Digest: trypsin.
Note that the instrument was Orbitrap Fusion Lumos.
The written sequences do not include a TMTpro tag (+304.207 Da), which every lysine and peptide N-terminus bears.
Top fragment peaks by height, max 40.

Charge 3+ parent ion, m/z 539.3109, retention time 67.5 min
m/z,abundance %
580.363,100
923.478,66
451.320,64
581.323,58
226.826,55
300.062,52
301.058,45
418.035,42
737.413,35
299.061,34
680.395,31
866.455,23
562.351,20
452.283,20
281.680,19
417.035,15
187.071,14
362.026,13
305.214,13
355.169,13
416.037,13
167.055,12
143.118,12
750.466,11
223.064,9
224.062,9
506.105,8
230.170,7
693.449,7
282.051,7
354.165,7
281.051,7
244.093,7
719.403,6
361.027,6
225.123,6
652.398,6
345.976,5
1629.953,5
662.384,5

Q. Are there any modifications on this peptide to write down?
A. No, nothing to report.

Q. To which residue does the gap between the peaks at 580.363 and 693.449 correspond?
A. The gap is 113.086, which matches leucine or isoleucine (L/I), residue mass 113.084.

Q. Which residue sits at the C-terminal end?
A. Lysine, written K.

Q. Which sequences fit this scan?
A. FEVGEGIEK
Confidence in the match: 99%

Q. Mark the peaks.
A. y1 at 451.32 | y2 at 580.36 | y3 at 693.45 | y4 at 750.47 | b1 at 452.28 | b2 at 581.32 | b3 at 680.40 | b4 at 737.41 | b5 at 866.46 | b6 at 923.48 | y2-H2O at 562.35 | y2-H2O^2 at 281.68 | b3-H2O at 662.38 | b4-H2O at 719.40 | a3 at 652.40 | internal GE at 187.07 | internal GEG at 244.09 | intact tag at 305.21

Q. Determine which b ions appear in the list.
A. b1, b2, b3, b4, b5 and b6.

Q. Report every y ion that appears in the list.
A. y1, y2, y3 and y4.